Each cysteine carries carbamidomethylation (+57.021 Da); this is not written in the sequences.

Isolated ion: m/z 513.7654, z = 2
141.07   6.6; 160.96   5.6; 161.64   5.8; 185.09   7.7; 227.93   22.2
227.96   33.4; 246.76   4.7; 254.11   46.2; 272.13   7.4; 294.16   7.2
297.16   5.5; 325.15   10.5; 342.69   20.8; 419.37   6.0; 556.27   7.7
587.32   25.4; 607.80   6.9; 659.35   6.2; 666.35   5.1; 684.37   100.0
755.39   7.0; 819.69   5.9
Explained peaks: 587.32 = y6 | 294.16 = y6^2 | 684.37 = y7 +P | 342.69 = y7^2 | 185.09 = b2 +(+42.01)-AA | 272.13 = b3 +S | 254.11 = b3-18 | 325.15 = b4-18
Ranking:
#1 (+42.01)-AASAPPASQGK [90%]
Molecular formula: C43H71N13O16
Theoretical neutral mass: 1025.5142 Da
Precursor mass error: +2.0 ppm
Share of listed intensity explained: 64%
Bonds covered: 4 of 10
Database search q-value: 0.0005
Neutral mass: 1025.516 Da
Residues whose order the peaks leave open: A1-A2, P6-K11

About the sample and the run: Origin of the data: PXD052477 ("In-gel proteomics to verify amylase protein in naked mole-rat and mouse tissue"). Organisms in this study: Mus musculus and Heterocephalus glaber. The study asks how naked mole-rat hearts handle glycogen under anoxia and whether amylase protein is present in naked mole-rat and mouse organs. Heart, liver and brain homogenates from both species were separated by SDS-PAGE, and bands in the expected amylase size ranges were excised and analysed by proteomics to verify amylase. Experimental condition: extract: in-gel tryptic digest. Proteins were cut into peptides with trypsin. Acquisition: HCD on Orbitrap Exploris 480.